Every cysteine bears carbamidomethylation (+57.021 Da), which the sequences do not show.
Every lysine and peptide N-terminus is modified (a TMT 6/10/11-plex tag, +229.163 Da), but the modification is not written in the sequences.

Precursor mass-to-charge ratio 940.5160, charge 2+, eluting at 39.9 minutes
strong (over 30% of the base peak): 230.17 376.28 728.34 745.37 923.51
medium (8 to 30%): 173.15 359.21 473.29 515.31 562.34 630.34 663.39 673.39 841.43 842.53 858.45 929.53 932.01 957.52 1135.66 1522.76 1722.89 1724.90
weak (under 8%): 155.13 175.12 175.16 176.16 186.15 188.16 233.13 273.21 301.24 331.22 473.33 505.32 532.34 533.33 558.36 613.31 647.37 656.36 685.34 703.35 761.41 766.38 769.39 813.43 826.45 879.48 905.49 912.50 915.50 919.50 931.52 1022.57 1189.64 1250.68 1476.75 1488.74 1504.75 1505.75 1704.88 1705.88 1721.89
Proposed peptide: ERDDLVPYTGEK (prob. 99%)
Formula: C77[13C]8H136N18[15N]2O27
Calculated monoisotopic mass: 1879.0093 Da
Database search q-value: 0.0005
From protein: Tropomodulin-4 (Tmod4, Q9JLH8)
Location: 81-92
Measured neutral mass: 1879.017 Da
Order not fixed by the main ion series: none
Marked peaks:
376.28 → y1
505.32 → y2
562.34 → y3
663.39 → y4
826.45 → y5
923.51 → y6
1022.57 → y7
1135.66 → y8
1250.68 → y9
761.41 → y11++
359.21 → b1
515.31 → b2
630.34 → b3
745.37 → b4
858.45 → b5
957.52 → b6
1504.75 → b11
905.49 → y6-H2O
613.31 → b3-NH3
728.34 → b4-NH3
841.43 → b5-NH3
331.22 → a1
929.53 → a6
1476.75 → a11
932.01 → precursor-NH3++
230.17 → tag ion
1505.75 → b11 iso1

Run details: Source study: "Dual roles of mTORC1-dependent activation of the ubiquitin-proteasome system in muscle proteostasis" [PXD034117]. The sample was obtained from Mus musculus. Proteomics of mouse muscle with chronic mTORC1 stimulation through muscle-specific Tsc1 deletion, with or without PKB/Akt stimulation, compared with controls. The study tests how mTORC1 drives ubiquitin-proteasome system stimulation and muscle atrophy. Enzymatic digestion was performed using trypsin. Instrument of acquisition: Q Exactive HF.